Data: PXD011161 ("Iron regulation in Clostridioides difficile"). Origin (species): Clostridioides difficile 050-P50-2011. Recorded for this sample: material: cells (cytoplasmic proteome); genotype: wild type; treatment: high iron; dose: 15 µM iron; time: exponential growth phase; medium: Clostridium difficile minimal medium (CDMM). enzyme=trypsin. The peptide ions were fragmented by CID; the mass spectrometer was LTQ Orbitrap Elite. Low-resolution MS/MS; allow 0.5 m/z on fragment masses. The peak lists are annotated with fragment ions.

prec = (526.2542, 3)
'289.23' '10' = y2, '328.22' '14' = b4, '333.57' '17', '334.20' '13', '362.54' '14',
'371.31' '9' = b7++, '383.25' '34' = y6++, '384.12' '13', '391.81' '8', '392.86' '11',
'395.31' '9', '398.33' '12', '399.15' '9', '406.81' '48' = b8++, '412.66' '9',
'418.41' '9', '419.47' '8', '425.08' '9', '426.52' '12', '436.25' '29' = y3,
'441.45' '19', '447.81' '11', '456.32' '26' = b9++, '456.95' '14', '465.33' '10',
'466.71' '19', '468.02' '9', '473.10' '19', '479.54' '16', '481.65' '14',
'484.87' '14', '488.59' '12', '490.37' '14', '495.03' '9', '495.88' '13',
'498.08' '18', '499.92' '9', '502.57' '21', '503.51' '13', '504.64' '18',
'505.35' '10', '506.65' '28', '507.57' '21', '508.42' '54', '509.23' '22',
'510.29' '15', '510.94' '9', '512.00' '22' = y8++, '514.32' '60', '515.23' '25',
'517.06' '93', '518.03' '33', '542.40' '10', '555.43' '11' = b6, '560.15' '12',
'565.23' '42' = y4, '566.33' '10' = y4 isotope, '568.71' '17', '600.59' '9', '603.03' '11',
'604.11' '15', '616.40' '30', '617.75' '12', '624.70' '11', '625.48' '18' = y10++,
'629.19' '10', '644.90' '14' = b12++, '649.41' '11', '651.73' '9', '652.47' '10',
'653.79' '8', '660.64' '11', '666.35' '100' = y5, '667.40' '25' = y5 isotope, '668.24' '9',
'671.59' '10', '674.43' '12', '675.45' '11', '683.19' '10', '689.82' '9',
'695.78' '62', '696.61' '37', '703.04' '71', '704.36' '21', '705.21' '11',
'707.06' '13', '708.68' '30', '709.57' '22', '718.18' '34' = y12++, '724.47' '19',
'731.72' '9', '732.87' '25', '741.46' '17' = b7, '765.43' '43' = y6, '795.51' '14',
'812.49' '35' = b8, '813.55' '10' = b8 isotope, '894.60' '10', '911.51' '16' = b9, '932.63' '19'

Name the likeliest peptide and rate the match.
AANALNWAVTEM[Oxidation]NR
Estimated probability: 99%

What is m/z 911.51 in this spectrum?
For m/z 911.51, the assignment is b9: the first 9 residues (AANALNWAV), charge 1+.

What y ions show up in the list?
y2, y3, y4, y5, y6, y8, y10 and y12.

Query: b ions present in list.
b4, b6, b7, b8, b9 and b12.